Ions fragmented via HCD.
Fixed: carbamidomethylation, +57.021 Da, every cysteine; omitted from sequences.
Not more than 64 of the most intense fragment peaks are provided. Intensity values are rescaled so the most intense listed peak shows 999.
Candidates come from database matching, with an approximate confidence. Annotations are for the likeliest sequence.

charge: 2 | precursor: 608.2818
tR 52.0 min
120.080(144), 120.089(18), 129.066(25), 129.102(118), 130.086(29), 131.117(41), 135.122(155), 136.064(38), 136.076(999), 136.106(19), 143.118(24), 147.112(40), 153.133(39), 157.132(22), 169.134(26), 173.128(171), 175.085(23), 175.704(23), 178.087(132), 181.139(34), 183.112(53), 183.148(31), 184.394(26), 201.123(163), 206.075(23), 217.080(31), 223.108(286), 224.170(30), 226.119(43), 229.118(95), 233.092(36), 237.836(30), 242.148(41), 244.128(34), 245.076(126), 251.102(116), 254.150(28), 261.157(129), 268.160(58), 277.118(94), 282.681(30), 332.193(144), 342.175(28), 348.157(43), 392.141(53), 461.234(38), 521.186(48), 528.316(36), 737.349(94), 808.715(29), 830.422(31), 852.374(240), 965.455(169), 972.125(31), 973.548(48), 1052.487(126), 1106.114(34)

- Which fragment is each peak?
  120.080	Imm-F
129.102	y1-H2O
130.086	y1-NH3
136.076	Imm-Y
147.112	y1
173.128	internal SL-CO
183.112	internal SL-H2O
201.123	internal SL
217.080	internal DE-CO
223.108	a2
229.118	internal LD
233.092	b2-H2O
244.128	y2-NH3
245.076	internal DE
251.102	b2
261.157	y2
277.118	internal EF
332.193	y3
348.157	internal FEA
461.234	y4
521.186	internal DEFE
737.349	y6
852.374	y7
965.455	y8
1052.487	y9

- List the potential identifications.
  YSLDEFEANK (99%)

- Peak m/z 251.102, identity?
  The peak at m/z 251.102 is the ion b2, which here means the first 2 residues (YS), charge 1+.

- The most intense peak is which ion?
  mz=136.076; ion=Imm-Y; description=the immonium ion of tyrosine

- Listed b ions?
  b2.